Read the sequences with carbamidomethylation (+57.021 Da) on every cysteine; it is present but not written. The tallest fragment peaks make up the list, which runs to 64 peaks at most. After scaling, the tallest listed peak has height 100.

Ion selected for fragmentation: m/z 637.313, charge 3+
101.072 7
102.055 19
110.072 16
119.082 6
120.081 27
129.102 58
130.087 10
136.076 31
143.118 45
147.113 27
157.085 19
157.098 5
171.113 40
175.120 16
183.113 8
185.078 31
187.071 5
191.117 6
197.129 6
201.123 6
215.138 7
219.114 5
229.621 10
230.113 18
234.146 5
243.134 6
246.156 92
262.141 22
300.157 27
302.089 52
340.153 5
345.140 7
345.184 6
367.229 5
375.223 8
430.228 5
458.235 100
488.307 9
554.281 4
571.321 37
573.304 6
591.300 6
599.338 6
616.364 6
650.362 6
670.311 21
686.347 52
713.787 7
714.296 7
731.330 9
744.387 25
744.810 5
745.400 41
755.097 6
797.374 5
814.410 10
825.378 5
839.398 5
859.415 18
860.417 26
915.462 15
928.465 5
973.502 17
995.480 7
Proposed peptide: (+43.01)-IKHDIDTETQDIPDAR - leaning, 75% / something unlisted - doubtful, 25%
Fragment ions:
y1 +R: 175.120
y2 +A: 246.156
y4 +PD: 458.235
y4++: 229.621
y5 +I: 571.321
y6 +D: 686.347
y7 +Q: 814.410
y8 +T: 915.462
b1 +(+43.01)-I: 157.098
b5: 650.362
b8 +DTE: 995.480
b11++ +TQD: 670.311
y7-NH3: 797.374
b15-H2O++: 859.415
a1: 129.102
DA internal: 187.071
TQ internal: 230.113
TQD internal: 345.140
immonium Q: 101.072
immonium E: 102.055
immonium H: 110.072

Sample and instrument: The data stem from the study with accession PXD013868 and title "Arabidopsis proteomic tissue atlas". The biological material was derived from Arabidopsis thaliana. Recorded for this sample: strain: Columbia-0; genotype: wild type. Enzyme: trypsin. Instrument: Q Exactive HF (fragmentation by HCD).